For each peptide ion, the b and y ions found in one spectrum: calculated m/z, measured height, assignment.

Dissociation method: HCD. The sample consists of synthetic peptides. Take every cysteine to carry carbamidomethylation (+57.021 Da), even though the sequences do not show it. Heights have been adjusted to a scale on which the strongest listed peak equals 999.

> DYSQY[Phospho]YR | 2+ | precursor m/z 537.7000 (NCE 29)
175.1190 40 y1
279.0975 150 b2
338.1823 70 y2
355.1389 20 y4^2
366.1296 30 b3
398.6549 80 y5^2
480.1866 20 y6^2
581.2119 300 y3
709.2705 170 y4
796.3026 999 y5

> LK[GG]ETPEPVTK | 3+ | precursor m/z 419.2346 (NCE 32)
147.1128 110 y1
222.6445 250 y4^2
243.1396 40 b3^2
248.1605 569 y2
293.6634 30 b4^2
335.6921 110 y6^2
342.1898 30 b5^2
347.2289 150 y3
356.2292 80 b2
444.2816 999 y4
485.2718 120 b3
573.3243 50 y5
586.3195 490 b4
670.3770 160 y6
683.3723 20 b5
771.4247 10 y7
812.4149 20 b6

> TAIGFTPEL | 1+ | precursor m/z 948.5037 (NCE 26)
173.0921 40 b2
286.1761 40 b3
343.1976 70 b4
358.1973 999 y3
459.2449 470 y4
490.2660 130 b5
591.3137 490 b6
776.4189 180 y7
817.4091 50 b8

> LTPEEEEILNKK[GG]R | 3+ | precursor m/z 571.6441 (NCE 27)
215.1390 117 b2
417.2568 11 y2
443.2851 21 y6^2
545.3518 11 y3
572.3276 21 y8^2
636.8489 96 y9^2
659.3947 32 y4
701.3702 117 y10^2
749.8966 999 y11^2
772.4788 32 y5
800.4205 43 y12^2
885.5629 11 y6

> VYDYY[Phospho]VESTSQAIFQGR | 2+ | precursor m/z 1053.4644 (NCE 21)
232.1404 240 y2
360.1990 210 y3
507.2674 999 y4
620.3515 200 y5
691.3886 100 y6
784.2590 190 b5
819.4471 70 y7
883.3274 220 b6
906.4792 310 y8
922.3986 100 y15^2
1007.5269 230 y9
1012.3699 310 b7
1094.5588 450 y10
1099.4020 60 b8
1223.6014 350 y11
1322.6699 240 y12
1486.5774 90 b12
1565.6996 70 y13
1599.6615 300 b13

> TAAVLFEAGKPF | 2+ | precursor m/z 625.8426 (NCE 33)
166.0863 20 y1
173.0921 539 b2
244.1292 999 b3
263.1390 689 y2
343.1976 340 b4
391.2340 70 y3
398.2054 20 y7^2
448.2554 100 y4
456.2816 70 b5
504.2816 20 y9^2
519.2925 130 y5
603.3501 20 b6
648.3351 90 y6
732.3926 10 b7
795.4036 170 y7
908.4876 130 y8
1007.5560 40 y9
1078.5931 40 y10

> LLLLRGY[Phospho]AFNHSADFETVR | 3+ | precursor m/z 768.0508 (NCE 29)
175.1190 120 y1
227.1754 220 b2
375.2350 120 y3
531.2542 370 y9^2
588.2756 120 y10^2
651.3461 320 y5
689.8552 330 b11^2
733.3712 380 b12^2
766.3730 300 y6
768.8898 240 b13^2
826.4033 150 b14^2
837.4101 599 y7
924.4421 999 y8
1038.4885 110 y17^2
1061.5011 180 y9
1127.6013 210 b9
1241.6442 440 b10

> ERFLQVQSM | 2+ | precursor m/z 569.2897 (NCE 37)
150.0583 529 y1
237.0903 390 y2
286.1510 90 b2
337.6847 70 b5^2
365.1489 20 y3
387.2189 20 b6^2
433.2194 70 b3
546.3035 320 b4
674.3621 999 b5
773.4304 370 b6
901.4890 320 b7
988.5211 40 b8

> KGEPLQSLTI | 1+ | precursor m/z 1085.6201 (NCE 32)
186.1237 40 b2
315.1663 340 b3
412.2191 150 b4
525.3031 629 b5
561.3243 100 y5
653.3617 809 b6
740.3937 589 b7
771.4611 729 y7
853.4778 999 b8
900.5037 70 y8
954.5255 659 b9

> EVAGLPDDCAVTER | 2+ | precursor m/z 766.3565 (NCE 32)
175.1190 40 y1
229.1183 80 b2
300.1554 40 b3
357.1768 100 b4
405.2092 50 y3
470.2609 30 b5
504.2776 20 y4
531.7297 270 y9^2
575.3148 20 y5
588.2717 20 y10^2
735.3454 100 y6
850.3723 110 y7
965.3993 60 y8
1062.4520 999 y9
1175.5361 20 y10
1232.5576 80 y11
1303.5947 70 y12

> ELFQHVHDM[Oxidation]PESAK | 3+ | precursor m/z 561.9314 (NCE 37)
147.1128 889 y1
218.1499 380 y2
243.1339 490 b2
305.1819 739 y3
390.2024 30 b3
397.1735 50 y7^2
446.2272 30 b7^2
465.7029 270 y8^2
503.7407 30 b8^2
515.2371 160 y9^2
531.2773 999 y5
577.2584 40 b9^2
583.7666 440 y10^2
625.7848 10 b10^2
647.7959 50 y11^2
655.3198 50 b5
678.3127 210 y6
721.3301 190 y12^2
754.3882 30 b6
793.3397 210 y7
891.4471 10 b7
930.3986 390 y8
1006.4741 20 b8
1029.4669 140 y9
1166.5259 50 y10